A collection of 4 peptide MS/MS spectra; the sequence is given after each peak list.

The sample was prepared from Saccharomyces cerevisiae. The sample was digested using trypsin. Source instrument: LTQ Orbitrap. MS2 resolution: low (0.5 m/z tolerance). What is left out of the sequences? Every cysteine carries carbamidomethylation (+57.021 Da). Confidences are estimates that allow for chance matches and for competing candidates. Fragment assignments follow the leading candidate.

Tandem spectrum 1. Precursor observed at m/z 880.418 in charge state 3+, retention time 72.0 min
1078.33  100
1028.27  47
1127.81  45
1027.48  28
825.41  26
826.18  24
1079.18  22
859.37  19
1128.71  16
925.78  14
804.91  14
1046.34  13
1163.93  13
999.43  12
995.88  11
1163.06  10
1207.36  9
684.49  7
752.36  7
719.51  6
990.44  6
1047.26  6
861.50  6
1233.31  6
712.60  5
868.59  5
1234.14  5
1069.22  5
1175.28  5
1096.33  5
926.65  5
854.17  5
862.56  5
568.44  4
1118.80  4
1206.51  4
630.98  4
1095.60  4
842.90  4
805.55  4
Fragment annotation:
mz,ion
568.44,b7-H2O
630.98,y11++
684.49,y6
712.60,y12++
804.91,y22+++
825.41,y14++
861.50,b10
925.78,y16++
990.44,b11
999.43,y17++
1027.48,y18++
1078.33,y19++
1127.81,y20++
1163.06,y21++
1233.31,b24++
Putative IDs:
- GGISAVTGM(ox)AEPEYGKDYIHSVADR	99%
Formula: C113H175N31O40S | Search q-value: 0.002 | Protein's organism: Saccharomyces cerevisiae

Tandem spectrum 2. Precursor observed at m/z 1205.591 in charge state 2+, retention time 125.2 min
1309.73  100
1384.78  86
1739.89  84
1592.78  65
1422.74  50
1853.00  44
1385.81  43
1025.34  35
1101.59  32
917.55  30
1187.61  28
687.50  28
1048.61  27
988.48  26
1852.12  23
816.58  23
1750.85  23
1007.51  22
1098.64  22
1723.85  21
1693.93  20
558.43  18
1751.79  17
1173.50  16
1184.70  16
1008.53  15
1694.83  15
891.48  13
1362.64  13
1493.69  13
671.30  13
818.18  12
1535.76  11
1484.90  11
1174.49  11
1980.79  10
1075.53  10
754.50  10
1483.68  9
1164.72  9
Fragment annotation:
mz,ion
558.43,y5 or b5
671.30,b6
687.50,y6
816.58,y7
917.55,y8
988.48,b9
1025.34,y18++
1048.61,y9
1098.64,y19++
1101.59,b10
1184.70,b11-H2O
1309.73,y11
1362.64,b12
1422.74,y12
1493.69,b13
1535.76,y13
1592.78,y14
1723.85,b15
1739.89,y15
1853.00,y16
1980.79,b17
Putative IDs:
- VDM(ox)PVIFGLLTCMTEEQALAR	98%
Formula: C104H172N26O33S3 | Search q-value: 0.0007 | Protein's organism: Saccharomyces cerevisiae

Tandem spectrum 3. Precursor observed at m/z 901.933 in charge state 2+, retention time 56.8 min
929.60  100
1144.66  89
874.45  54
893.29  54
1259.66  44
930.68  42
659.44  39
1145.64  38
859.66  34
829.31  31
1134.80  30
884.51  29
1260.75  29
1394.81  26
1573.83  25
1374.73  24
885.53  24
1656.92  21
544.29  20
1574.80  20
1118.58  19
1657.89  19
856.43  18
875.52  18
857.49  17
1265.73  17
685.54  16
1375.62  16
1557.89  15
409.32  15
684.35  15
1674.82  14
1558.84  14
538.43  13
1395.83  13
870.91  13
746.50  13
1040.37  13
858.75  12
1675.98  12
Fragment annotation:
mz,ion
409.32,y3
538.43,y4
544.29,b5
659.44,b6
685.54,y5
746.50,b7
829.31,b14++ or y14-H2O++
856.43,b8-H2O
874.45,b8
875.52,b8 13C
893.29,prec-H2O++
929.60,y7
930.68,y7 13C
1118.58,b10
1144.66,y9
1145.64,y9 13C
1259.66,y10
1260.75,y10 13C
1265.73,b11
1374.73,y11
1375.62,y11 13C
1394.81,b12
1395.83,b12 13C
1557.89,b13
1558.84,b13 13C
1573.83,y13
1574.80,y13 13C
1656.92,b14
1674.82,y14
1675.98,y14 13C
Putative IDs:
- KTAQDDSQPFFEYVK	99%
Formula: C82H119N19O27 | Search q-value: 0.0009 | Protein's organism: Saccharomyces cerevisiae

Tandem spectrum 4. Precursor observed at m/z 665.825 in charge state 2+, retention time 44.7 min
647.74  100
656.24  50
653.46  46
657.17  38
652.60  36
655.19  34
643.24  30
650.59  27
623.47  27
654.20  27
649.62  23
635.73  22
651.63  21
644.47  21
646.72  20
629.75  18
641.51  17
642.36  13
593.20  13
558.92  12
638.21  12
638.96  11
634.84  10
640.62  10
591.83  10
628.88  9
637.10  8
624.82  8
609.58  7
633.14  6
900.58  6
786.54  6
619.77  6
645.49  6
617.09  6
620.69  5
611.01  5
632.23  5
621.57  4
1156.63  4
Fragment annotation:
mz,ion
558.92,y9++
609.58,y10++
623.47,y5
786.54,y6
900.58,y7
1156.63,b10
Putative IDs:
- LTSENYPDVHR	90%
Formula: C57H87N17O20 | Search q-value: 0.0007 | Protein's organism: Saccharomyces cerevisiae